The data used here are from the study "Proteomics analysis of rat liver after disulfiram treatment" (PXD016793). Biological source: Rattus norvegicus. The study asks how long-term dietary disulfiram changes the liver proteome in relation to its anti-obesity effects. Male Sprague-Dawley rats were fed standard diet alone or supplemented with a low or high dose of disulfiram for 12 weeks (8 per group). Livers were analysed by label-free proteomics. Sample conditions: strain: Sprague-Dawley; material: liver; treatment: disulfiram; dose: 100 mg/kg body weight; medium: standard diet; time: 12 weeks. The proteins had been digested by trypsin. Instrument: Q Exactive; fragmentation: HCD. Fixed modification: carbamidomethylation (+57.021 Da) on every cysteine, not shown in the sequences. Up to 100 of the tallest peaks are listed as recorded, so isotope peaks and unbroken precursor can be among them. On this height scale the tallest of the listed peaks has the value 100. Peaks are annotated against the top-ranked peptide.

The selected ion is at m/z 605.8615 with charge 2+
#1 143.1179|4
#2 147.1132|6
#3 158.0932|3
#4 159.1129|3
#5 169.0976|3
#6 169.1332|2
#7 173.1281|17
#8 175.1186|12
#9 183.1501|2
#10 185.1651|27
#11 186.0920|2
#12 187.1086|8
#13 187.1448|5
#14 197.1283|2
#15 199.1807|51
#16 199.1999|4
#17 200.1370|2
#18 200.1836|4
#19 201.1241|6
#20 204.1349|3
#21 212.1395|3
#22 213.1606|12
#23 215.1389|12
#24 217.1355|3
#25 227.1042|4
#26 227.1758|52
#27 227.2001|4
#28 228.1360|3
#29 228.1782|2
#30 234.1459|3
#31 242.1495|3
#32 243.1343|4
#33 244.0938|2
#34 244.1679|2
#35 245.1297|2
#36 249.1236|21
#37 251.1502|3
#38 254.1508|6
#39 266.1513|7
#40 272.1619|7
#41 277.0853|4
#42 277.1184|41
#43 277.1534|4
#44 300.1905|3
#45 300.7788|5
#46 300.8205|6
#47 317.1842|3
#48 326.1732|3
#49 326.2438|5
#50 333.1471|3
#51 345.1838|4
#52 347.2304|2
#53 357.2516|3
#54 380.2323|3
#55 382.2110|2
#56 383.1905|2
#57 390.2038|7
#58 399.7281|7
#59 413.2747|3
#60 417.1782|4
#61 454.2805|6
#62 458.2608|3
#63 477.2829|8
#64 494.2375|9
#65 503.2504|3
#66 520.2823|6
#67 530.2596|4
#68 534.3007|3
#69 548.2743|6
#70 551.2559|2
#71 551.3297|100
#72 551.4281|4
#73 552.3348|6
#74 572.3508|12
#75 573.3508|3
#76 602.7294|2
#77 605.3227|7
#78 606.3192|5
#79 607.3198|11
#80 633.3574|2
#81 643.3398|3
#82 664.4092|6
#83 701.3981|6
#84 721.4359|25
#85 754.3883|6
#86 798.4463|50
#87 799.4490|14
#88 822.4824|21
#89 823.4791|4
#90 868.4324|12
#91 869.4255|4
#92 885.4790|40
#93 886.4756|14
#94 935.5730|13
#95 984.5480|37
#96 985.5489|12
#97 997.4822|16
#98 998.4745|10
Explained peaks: 175.1186 [y1 +R], 572.3508 [y5], 701.3981 [y6 +E], 798.4463 [y7 +P], 399.7281 [y7++], 885.4790 [y8 +S], 984.5480 [y9 +V], 227.1758 [b2 +LL], 326.2438 [b3 +V], 413.2747 [b4 +S], 158.0932 [y1-NH3], 199.1807 [a2], 300.1905 [int. LVS], 200.1836 [a2 isotope], 228.1782 [b2 isotope], 573.3508 [y5 isotope], 799.4490 [y7 isotope], 886.4756 [y8 isotope], 985.5489 [y9 isotope]
Possible identities:
1. LLVSPEGLNIR (99%)
Mods: none | Chemical formula: C54H95N15O16 | Precursor error: +0.3 ppm | Share of listed intensity explained: 36% | Bonds covered: 6 of 10 | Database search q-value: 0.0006 | Measured neutral mass: 1209.708 Da
Apparently also in the isolation window: VLENFLTMSR, charge 2, m/z 605.32; its peaks: 213.1606 [b2], 494.2375 [y4], 607.3198 [y5], 754.3883 [y6], 868.4324 [y7], 997.4822 [y8]